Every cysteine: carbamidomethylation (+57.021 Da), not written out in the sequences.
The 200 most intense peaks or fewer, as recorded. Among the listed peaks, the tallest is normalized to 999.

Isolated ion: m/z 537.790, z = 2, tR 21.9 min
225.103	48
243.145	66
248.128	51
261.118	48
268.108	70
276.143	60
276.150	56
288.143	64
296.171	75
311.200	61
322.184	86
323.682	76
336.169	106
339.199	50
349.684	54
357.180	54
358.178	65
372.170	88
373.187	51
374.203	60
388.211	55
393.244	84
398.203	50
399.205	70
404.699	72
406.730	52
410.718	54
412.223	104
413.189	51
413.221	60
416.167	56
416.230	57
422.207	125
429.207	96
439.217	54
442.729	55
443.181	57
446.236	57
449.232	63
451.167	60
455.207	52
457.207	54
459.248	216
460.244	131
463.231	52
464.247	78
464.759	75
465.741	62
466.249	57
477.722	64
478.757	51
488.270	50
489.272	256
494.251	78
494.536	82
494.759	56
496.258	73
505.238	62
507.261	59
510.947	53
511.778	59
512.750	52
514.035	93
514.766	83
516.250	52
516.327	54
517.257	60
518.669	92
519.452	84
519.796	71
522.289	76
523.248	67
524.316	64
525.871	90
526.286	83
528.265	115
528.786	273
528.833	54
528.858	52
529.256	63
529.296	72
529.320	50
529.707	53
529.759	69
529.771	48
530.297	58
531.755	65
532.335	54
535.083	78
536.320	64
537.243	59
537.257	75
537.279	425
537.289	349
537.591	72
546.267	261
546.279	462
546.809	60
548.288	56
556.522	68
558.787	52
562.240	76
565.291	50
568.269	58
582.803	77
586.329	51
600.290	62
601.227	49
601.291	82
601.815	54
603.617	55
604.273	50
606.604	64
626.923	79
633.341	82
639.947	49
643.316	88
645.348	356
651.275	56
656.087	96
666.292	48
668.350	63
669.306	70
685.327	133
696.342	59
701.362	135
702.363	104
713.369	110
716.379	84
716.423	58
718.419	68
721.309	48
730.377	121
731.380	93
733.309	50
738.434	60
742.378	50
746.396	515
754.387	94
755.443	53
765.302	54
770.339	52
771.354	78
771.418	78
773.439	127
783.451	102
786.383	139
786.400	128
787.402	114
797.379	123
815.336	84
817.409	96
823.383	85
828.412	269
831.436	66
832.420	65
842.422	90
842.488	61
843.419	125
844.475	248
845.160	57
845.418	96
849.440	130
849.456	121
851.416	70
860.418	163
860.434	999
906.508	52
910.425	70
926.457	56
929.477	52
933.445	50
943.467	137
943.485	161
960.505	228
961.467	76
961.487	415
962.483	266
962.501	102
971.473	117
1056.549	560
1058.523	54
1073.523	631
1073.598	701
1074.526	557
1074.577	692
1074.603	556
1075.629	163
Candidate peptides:
1. ITNTVSHFR, probability 99%
Mods: none
Formula: C47H75N15O14
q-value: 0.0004
Peaks accounted for:
- 860.434: y7
- 1074.577: precursor
- 746.396: y6
- 546.279: y4
- 961.487: y8
- 645.348: y5
- 528.786: precursor-H2O^2
- 962.483: y8 M+1
- 459.248: y3
- 943.467: y8-H2O
- 422.207: y7-NH3^2
- 843.419: y7-NH3
- 528.265: y4-H2O
- 412.223: b4-H2O
- 842.422: y7-H2O
- 372.170: internal SHF
- 322.184: y2
- 529.296: b5
- 529.256: y4-NH3

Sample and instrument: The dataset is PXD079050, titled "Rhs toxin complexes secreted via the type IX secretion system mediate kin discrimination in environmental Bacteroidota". Organism: Chryseobacterium nematophagum. Sample details: material: culture supernatant (secreted proteins); time: overnight culture; extract: TCA precipitation. Proteins were digested with trypsin. Instrument for these spectra: timsTOF HT.